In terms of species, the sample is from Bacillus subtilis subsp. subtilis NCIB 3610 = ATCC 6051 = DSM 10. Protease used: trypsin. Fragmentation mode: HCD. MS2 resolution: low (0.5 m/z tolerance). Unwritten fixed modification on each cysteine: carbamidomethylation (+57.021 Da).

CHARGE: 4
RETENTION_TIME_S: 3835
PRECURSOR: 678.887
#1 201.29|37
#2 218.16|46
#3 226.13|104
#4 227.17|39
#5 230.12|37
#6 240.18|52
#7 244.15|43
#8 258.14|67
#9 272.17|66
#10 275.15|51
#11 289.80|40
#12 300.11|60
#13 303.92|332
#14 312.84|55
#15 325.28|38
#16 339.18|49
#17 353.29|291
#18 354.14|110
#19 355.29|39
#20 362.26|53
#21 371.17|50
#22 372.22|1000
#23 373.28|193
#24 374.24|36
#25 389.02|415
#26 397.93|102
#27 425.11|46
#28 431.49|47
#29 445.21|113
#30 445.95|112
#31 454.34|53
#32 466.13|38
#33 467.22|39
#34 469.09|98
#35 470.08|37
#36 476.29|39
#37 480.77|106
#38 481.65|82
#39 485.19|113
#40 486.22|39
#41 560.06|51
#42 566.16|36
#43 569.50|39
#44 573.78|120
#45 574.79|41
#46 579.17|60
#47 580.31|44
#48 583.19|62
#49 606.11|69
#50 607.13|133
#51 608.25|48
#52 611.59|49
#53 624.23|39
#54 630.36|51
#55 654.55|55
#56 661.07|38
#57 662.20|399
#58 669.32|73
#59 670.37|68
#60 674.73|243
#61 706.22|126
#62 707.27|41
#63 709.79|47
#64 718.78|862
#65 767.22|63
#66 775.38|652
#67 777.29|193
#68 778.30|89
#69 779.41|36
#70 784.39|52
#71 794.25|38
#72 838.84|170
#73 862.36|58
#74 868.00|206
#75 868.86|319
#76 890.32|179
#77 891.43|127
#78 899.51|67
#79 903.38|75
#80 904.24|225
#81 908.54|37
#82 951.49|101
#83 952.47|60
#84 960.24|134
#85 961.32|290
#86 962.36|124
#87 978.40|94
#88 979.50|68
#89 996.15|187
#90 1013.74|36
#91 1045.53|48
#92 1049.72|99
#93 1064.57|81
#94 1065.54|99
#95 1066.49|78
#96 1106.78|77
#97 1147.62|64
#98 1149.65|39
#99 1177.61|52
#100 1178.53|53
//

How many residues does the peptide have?
The peptide is 26 residues long.

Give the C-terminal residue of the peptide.
Lysine [K].

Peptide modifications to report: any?
No.

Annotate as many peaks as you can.
218.16 = y2, 275.15 = y3, 372.22 = y4, 485.19 = y5, 669.32 = y7, 784.39 = y8, 1065.54 = y11, 662.20 = y13²⁺, 718.78 = y14²⁺, 775.38 = y15²⁺, 868.00 = y16²⁺, 960.24 = y18²⁺, 838.84 = y24³⁺, 624.23 = b6, 397.93 = b8²⁺, 978.40 = b10, 908.54 = b17²⁺, 469.09 = b5-H2O, 777.29 = b8-NH3, 674.73 = p-H2O⁴⁺, 373.28 = y4 M+1, 470.08 = b5-H2O M+1, 486.22 = y5 M+1, 778.30 = b8-NH3 M+1, 979.50 = b10 M+1, 1066.49 = y11 M+1

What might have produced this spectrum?
QADTAHVALAWLLTRPAIDAIIPGAK
ID confidence: high, 99%

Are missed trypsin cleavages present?
Missed cleavages: none.

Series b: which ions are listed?
b6, b8, b10 and b17.